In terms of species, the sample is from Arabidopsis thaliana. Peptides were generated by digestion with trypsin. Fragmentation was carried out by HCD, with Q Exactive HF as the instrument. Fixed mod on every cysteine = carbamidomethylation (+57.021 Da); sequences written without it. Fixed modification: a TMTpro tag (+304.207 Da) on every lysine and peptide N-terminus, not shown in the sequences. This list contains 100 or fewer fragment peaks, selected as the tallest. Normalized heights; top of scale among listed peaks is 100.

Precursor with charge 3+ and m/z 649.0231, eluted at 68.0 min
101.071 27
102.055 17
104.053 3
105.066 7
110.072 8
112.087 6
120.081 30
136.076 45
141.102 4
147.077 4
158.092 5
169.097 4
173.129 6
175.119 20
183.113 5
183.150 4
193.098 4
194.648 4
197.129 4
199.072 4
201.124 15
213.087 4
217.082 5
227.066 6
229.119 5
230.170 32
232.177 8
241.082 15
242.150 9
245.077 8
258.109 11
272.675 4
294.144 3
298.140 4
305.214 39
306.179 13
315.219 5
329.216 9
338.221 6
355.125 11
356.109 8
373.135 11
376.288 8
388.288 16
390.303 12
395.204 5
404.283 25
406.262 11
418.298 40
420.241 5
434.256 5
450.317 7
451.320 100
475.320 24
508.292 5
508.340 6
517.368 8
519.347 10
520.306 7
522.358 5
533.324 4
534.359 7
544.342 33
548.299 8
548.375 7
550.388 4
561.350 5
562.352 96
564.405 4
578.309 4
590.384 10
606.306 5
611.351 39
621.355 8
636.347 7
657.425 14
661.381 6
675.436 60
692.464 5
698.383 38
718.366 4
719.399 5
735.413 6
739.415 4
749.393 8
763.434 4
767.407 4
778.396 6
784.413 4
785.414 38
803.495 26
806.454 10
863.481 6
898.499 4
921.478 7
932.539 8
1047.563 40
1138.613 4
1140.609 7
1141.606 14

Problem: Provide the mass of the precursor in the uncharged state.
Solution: With 1.00728 as the proton mass, (m/z − 1.00728) × 3 = 1944.047 Da.

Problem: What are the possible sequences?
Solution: IGSLQEDLSSCK
Confidence: very high, 99%

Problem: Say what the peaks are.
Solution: 101.07 = immonium Q, 102.06 = immonium E, 173.13 = internal SL-CO, 183.11 = internal SL-H2O, 201.12 = internal SL, 217.08 = internal ED-CO, 227.07 = internal ED-H2O, 229.12 = internal DL, 242.15 = internal LQ, 245.08 = internal ED, 258.11 = internal QE, 305.21 = intact tag, 306.18 = y2++, 355.13 = internal QED-H2O, 373.14 = internal QED, 390.30 = a1, 418.30 = b1, 451.32 = y1, 475.32 = b2, 534.36 = a3, 544.34 = b3-H2O, 562.35 = b3, 611.35 = y2, 657.43 = b4-H2O, 675.44 = b4, 698.38 = y3, 767.41 = y4-H2O, 785.41 = y4, 803.50 = b5, 898.50 = y5, 932.54 = b6, 1047.56 = b7
Likely co-fragmented peptide: TLATDGYDAVQIGYR [z=3] - 175.12 = y1, 395.20 = y3, 519.35 = b2, 590.38 = b3, 636.35 = y5, 735.41 = y6, 806.45 = b5, 863.48 = b6, 921.48 = y8